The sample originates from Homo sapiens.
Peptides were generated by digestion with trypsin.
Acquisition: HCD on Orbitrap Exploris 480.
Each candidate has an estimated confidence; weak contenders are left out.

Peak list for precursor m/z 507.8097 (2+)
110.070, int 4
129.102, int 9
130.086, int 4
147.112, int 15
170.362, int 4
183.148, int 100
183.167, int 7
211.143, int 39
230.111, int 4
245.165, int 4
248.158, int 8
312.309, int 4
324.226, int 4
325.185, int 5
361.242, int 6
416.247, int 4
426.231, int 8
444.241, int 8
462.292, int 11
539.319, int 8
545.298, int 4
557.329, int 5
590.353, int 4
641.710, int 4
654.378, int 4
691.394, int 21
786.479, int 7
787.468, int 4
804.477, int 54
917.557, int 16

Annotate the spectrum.
mz,ion
129.102,y1-H2O
130.086,y1-NH3
147.112,y1
183.148,a2
211.143,b2
230.111,TQ internal
248.158,y2
324.226,b3
361.242,y3
444.241,LTQT internal
462.292,y4
590.353,y5
654.378,b6
691.394,y6
804.477,y7
917.557,y8

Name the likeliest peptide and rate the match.
1. PILTQTLTK 99%

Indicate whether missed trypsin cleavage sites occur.
No missed cleavages.

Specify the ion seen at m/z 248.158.
At m/z 248.158 the ion is y2, which denotes the last 2 residues (TK), charge 1+.